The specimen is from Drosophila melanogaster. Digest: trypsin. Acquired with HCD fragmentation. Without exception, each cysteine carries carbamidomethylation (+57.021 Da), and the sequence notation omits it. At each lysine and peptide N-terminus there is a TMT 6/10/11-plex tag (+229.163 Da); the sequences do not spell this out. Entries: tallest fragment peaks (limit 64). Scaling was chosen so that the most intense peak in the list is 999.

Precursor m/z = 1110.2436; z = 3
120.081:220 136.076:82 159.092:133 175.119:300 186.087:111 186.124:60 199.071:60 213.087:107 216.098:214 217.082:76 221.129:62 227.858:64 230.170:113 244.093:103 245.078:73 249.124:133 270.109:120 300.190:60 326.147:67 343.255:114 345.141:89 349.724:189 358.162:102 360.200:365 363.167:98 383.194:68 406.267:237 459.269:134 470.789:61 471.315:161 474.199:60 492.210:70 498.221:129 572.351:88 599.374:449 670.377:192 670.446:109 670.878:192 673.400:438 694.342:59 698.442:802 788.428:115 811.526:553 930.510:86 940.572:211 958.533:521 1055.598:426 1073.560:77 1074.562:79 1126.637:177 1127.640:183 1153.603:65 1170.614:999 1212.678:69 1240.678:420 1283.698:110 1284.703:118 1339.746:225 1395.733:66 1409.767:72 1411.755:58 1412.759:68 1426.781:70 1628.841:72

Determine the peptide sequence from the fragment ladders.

Taking the precursor at m/z 1110.2436 with its charge of 3+, we get a neutral mass of 3327.709 Da.

For the y series, read from the C-terminus and start from water plus a proton (19.018):
y1 175.119: +156.101 = R
y3 360.200: +185.081 = a gap consistent with A + N, or G + Q
y4 459.269: +99.069 = V
y5 572.351: +113.082 = L/I
y6 673.400: +101.049 = T
y7 788.428: +115.028 = D
y9 958.533: +170.105 = a gap consistent with A + V, or G + L/I
y10 1073.560: +115.027 = D
y11 1170.614: +97.054 = P
y12 1283.698: +113.084 = L/I
y13 1411.755: +128.057 = Q
Interval from the last y ion to the full peptide (MH+): 1916.96 = a stretch that the mass alone does not identify

The b series is read from the N-terminus and starts from a proton (1.007):
b1 343.255: +342.248 = L/I with the terminal +229.16
b2 471.315: +128.060 = Q
b3 599.374: +128.059 = Q
b4 698.442: +99.068 = V
b5 811.526: +113.084 = L/I
b6 940.572: +129.046 = E
b7 1055.598: +115.026 = D
b8 1126.637: +71.039 = A
b9 1240.678: +114.041 = N
b10 1339.746: +99.068 = V
b11 1426.781: +87.035 = S

b 1426.781 plus y 1411.755 differs from the neutral mass plus two protons by 491.19 = a stretch that the mass alone does not identify

Putting the steps together: LQQVLEDANVS<gap 491.19>QLPD<gap 170.105>DTLV<gap 185.081>R. This is not a full sequence. L is written for L/I.

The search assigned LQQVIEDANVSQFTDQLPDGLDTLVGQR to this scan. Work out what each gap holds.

491.19: QFTD, 491.202 by calculation
170.105: GL, 170.106 by calculation
185.081: GQ, 185.080 by calculation
Calculated mass 3327.715 Da; observed 3327.709 Da.

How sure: near certain, 99%
Matched peaks:
imm F	120.08
y1	175.12
AN internal	186.09
TD-H2O internal	199.07
PD internal	213.09
SQ internal	216.10
TD internal	217.08
FT-CO internal	221.13
tag ion	230.17
DQ internal	244.09
ED internal	245.08
FT internal	249.12
PDG internal	270.11
b1	343.26
TDQ internal	345.14
IED internal	358.16
y3	360.20
SQF internal	363.17
LPDG internal	383.19
y4	459.27
b2	471.32
QFTD internal	492.21
PDGLD internal	498.22
y5	572.35
b3	599.37
a4	670.45
y6	673.40
b4	698.44
y7	788.43
b5	811.53
b6	940.57
y9	958.53
b7	1055.60
y10	1073.56
y10 M+1	1074.56
b8	1126.64
b8 M+1	1127.64
y11	1170.61
a9	1212.68
b9	1240.68
y12	1283.70
y12 M+1	1284.70
b10	1339.75
y13	1411.76
y13 M+1	1412.76
b11	1426.78